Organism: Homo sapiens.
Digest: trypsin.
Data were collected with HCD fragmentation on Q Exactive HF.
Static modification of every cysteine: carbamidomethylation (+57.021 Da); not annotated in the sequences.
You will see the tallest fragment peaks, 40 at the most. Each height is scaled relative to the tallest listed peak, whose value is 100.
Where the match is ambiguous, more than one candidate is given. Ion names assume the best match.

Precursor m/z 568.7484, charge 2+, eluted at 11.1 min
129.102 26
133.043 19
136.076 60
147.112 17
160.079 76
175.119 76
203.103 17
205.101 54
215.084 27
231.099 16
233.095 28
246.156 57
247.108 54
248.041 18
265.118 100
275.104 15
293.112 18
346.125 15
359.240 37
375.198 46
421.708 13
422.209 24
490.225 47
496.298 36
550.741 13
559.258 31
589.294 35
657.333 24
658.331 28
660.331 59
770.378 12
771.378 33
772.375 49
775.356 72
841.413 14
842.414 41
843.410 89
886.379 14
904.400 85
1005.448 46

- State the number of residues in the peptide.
  Residue count: 10.

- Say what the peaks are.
  175.119 [y1 +R]; 375.198 [y3 +AE]; 490.225 [y4 +D]; 589.294 [y5 +V]; 660.331 [y6 +A]; 775.356 [y7 +D]; 904.400 [y8 +E]; 1005.448 [y9 +T]; 233.095 [b2 +MT]; 215.084 [b2-H2O]; 205.101 [a2]; 346.125 [int TED]

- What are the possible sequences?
  #1 MTEDAVDAER, 99%

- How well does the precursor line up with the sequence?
  theoretical_mz=568.7481; error=+0.6 ppm.

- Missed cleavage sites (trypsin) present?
  Zero.